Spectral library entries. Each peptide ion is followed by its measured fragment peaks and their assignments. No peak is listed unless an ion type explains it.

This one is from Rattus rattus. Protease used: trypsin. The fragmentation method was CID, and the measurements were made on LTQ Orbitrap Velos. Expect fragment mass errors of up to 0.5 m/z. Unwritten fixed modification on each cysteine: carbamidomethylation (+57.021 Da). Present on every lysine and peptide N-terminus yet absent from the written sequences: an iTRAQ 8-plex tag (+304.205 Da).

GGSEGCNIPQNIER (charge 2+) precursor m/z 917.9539
362.30; 44 <b1>
419.32; 43 <b2>
488.29; 24 <b3-H2O>
506.33; 36 <b3>
514.22; 24 <y4-NH3>
531.28; 31 <y4>
617.42; 26 <b4-H2O>
635.34; 118 <b4>
692.53; 36 <b5>
738.52; 33 <y6-H2O>
739.49; 80 <y6-NH3>
756.53; 999 <y6>
757.50; 268 <y6 M+1>
869.54; 71 <y7>
870.66; 29 <y7 M+1>
948.37; 26 <b7-H2O>
965.49; 27 <y8-H2O>
966.50; 338 <b7>
967.47; 88 <b7 M+1>
983.63; 68 <y8>
1051.59; 152 <a8>
1061.59; 31 <b8-H2O>
1079.60; 501 <b8>
1080.61; 172 <b8 M+1>
1143.66; 35 <y9>
1144.71; 27 <y9 M+1>
1200.62; 208 <y10>
1201.63; 102 <y10 M+1>
1304.71; 25 <b10>
1329.66; 43 <y11>
1330.70; 24 <y11 M+1>
1416.66; 32 <y12>
1417.67; 27 <y12 M+1>
1473.65; 85 <y13>
1474.70; 41 <y13 M+1>
1513.73; 55 <b12-H2O>
1660.76; 67 <b13>
1661.73; 37 <b13 M+1>
Reliability: 99%

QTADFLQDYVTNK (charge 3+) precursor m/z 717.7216
433.35; 166 <b1>
451.37; 181 <y1>
490.71; 78 <b6^2>
534.30; 43 <b2>
547.32; 58 <y2-H2O>
548.33; 63 <y2-NH3>
554.74; 60 <b7^2>
565.39; 319 <y2>
566.36; 53 <y2 M+1>
603.49; 119 <b8-H2O^2>
612.51; 557 <b8^2>
648.45; 45 <y3-H2O>
649.43; 145 <y3-NH3>
666.47; 999 <y3>
667.47; 194 <y3 M+1>
720.46; 80 <b4>
743.62; 239 <b10^2>
747.61; 47 <y4-H2O>
748.51; 65 <y4-NH3>
765.52; 276 <y4>
766.54; 66 <y4 M+1>
785.18; 73 <b11-H2O^2>
794.13; 306 <b11^2>
867.39; 305 <b5>
868.49; 67 <b5 M+1>
928.62; 76 <y5>
980.59; 253 <b6>
981.60; 86 <b6 M+1>
1043.58; 65 <y6>
1108.63; 112 <b7>
1109.61; 52 <b7 M+1>
1223.63; 263 <b8>
1224.61; 116 <b8 M+1>
Reliability: 99%

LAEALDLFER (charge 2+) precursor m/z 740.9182
304.32; 59 <y2>
390.42; 90 <a1>
418.40; 462 <b1>
419.41; 66 <b1 M+1>
451.35; 143 <y3>
489.41; 181 <b2>
564.37; 999 <y4>
565.37; 269 <y4 M+1>
618.43; 235 <b3>
619.45; 49 <b3 M+1>
679.46; 104 <y5>
689.50; 154 <b4>
690.52; 55 <b4 M+1>
792.57; 105 <y6>
793.58; 53 <y6 M+1>
802.64; 94 <b5>
863.55; 319 <y7>
864.57; 153 <y7 M+1>
917.66; 719 <b6>
918.66; 244 <b6 M+1>
974.59; 50 <y8-H2O>
992.61; 282 <y8>
993.60; 130 <y8 M+1>
1030.68; 107 <b7>
1063.64; 818 <y9>
1064.61; 414 <y9 M+1>
1306.71; 61 <b9>
1307.66; 43 <b9 M+1>
Reliability: 99%

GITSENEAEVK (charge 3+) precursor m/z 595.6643
275.77; 23 <y2^2>
362.32; 28 <b1>
375.81; 22 <y4^2>
451.39; 999 <y1>
452.39; 125 <y1 M+1>
475.38; 258 <b2>
476.35; 29 <b2 M+1>
509.44; 31 <b7-H2O^2>
518.38; 510 <b7^2>
544.97; 79 <b8-H2O^2>
550.41; 589 <y2>
551.39; 87 <y2 M+1>
553.93; 319 <b8^2>
558.38; 46 <b3-H2O>
609.65; 108 <b9-H2O^2>
618.47; 605 <b9^2>
661.44; 52 <y3-H2O>
663.45; 27 <b4>
667.85; 147 <b10^2>
679.50; 298 <y3>
680.48; 62 <y3 M+1>
732.49; 26 <y4-H2O>
750.53; 140 <y4>
751.56; 35 <y4 M+1>
792.54; 137 <b5>
793.51; 30 <b5 M+1>
906.59; 48 <b6>
1035.58; 122 <b7>
1036.59; 51 <b7 M+1>
1106.59; 54 <b8>
1107.57; 20 <b8 M+1>
1235.63; 84 <b9>
1236.69; 42 <b9 M+1>
Reliability: 99%

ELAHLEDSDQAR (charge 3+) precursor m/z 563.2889
175.19; 30 <y1>
374.35; 267 <y3>
375.39; 59 <y3 M+1>
378.44; 592 <b4^2>
434.49; 396 <b1>
435.43; 104 <b1 M+1>
489.30; 53 <y4>
499.52; 172 <b6^2>
519.43; 83 <a2>
535.94; 232 <y9^2>
576.31; 276 <y5>
577.41; 67 <y5 M+1>
590.42; 57 <a3>
618.46; 999 <b3>
619.45; 232 <b3 M+1>
658.07; 246 <b9^2>
691.43; 467 <y6>
692.47; 148 <y6 M+1>
722.14; 66 <b10^2>
755.55; 213 <b4>
756.54; 62 <b4 M+1>
802.46; 92 <y7-H2O>
820.45; 577 <y7>
821.47; 215 <y7 M+1>
933.50; 390 <y8>
934.53; 191 <y8 M+1>
Reliability: 99%

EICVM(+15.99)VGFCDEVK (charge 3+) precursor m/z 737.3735
434.37; 162 <b1>
451.43; 999 <y1>
452.41; 146 <y1 M+1>
526.90; 93 <b6^2>
547.40; 241 <b2>
548.42; 62 <b2 M+1>
550.45; 450 <y2>
555.26; 219 <b7^2>
580.02; 49 <y7^2>
629.63; 203 <y8^2>
679.54; 154 <y3>
680.49; 52 <y3 M+1>
703.14; 91 <y9^2>
707.49; 143 <b3>
766.65; 53 <b10^2>
776.61; 43 <y4-H2O>
794.57; 367 <y4>
795.56; 112 <y4 M+1>
806.57; 246 <b4>
807.53; 107 <b4 M+1>
831.17; 412 <b11^2>
953.70; 675 <b5>
954.59; 664 <y5>
955.58; 182 <y5 M+1>
1052.63; 424 <b6>
1053.61; 197 <b6 M+1>
1101.59; 70 <y6>
1109.63; 240 <b7>
1110.62; 115 <b7 M+1>
1158.60; 157 <y7>
1159.62; 71 <y7 M+1>
1256.65; 237 <b8>
Reliability: 99%